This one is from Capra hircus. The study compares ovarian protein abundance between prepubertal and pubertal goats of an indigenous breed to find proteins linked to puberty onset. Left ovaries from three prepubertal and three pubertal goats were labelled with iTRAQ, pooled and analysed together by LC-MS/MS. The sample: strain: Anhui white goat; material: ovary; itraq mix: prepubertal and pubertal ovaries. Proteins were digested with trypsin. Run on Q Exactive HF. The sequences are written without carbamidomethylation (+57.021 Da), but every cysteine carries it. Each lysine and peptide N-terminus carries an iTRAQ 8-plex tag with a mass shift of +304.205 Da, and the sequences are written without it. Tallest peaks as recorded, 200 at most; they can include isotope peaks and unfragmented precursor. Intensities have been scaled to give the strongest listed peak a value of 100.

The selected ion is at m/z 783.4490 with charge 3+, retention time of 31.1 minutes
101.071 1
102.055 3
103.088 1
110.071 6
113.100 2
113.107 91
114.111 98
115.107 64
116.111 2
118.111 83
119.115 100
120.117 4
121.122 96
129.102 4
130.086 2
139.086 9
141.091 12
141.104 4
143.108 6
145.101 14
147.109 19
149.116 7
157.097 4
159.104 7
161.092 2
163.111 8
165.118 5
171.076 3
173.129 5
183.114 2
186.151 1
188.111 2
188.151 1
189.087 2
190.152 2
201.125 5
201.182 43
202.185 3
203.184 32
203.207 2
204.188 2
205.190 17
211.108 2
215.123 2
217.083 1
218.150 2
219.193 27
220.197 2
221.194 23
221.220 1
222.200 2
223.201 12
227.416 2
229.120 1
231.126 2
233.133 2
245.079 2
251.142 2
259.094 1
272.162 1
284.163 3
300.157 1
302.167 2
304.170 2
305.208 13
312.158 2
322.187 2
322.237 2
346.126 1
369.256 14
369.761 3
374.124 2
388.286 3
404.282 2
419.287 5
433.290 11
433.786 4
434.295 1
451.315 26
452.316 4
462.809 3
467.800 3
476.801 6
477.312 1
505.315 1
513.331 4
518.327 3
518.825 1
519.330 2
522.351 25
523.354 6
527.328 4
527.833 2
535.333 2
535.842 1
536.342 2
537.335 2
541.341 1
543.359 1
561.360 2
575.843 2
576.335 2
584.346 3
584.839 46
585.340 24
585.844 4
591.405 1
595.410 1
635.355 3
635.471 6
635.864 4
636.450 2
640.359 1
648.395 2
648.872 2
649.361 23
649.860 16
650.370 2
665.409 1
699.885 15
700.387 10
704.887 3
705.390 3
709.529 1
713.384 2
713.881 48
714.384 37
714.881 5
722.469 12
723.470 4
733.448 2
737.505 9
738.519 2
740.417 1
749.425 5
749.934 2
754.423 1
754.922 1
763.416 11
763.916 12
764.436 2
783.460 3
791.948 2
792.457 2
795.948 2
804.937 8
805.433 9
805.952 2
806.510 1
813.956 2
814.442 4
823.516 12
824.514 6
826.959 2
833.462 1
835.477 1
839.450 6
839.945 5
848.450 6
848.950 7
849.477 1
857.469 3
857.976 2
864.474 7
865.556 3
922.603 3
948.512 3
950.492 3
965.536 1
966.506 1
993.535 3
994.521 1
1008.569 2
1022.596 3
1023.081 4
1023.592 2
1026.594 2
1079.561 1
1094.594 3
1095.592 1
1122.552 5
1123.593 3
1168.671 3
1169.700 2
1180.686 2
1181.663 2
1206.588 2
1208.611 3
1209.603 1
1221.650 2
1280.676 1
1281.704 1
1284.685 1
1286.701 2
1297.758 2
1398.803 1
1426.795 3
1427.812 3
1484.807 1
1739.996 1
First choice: KQSTDEEVTSLAK
Probability correct: 0.99
Elemental formula: C80[13C]21H174N25[15N]3O34; Theoretical neutral mass: 2347.3363 Da; Explained intensity: 64%; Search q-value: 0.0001; Measured neutral mass: 2347.325 Da; Stretches of unproven order: none
Peaks accounted for: 451.315: y1; 522.351: y2; 722.469: y4; 823.516: y5; 1180.686: y8; 737.505: b1; 369.256: b1^2; 865.556: b2; 433.290: b2^2; 476.801: b3^2; 527.328: b4^2; 1168.671: b5; 584.839: b5^2; 649.361: b6^2; 713.881: b7^2; 763.416: b8^2; 813.956: b9^2; 857.469: b10^2; 467.800: b3-18^2; 518.327: b4-18^2; 575.843: b5-18^2; 576.335: b5-17^2; 1280.676: b6-17; 640.359: b6-18^2; 704.887: b7-18^2; 754.423: b8-18^2; 804.937: b9-18^2; 848.450: b10-18^2; 848.950: b10-17^2; 709.529: a1; 272.162: int. SLA; 101.071: immonium Q; 102.055: immonium E; 305.208: cleaved tag; 113.107: reporter ion; 114.111: reporter ion; 115.107: reporter ion; 116.111: reporter ion; 118.111: reporter ion; 119.115: reporter ion; 120.117: reporter ion; 121.122: reporter ion; 369.761: b1^2 iso1; 452.316: y1 iso1; 518.825: b4-18^2 iso1; 523.354: y2 iso1; 527.833: b4^2 iso1; 585.340: b5^2 iso1; 585.844: b5^2 iso2; 649.860: b6^2 iso1; 705.390: b7-18^2 iso1; 714.384: b7^2 iso1; 714.881: b7^2 iso2; 723.470: y4 iso1; 754.922: b8-18^2 iso1; 763.916: b8^2 iso1; 805.433: b9-18^2 iso1; 824.514: y5 iso1; 857.976: b10^2 iso1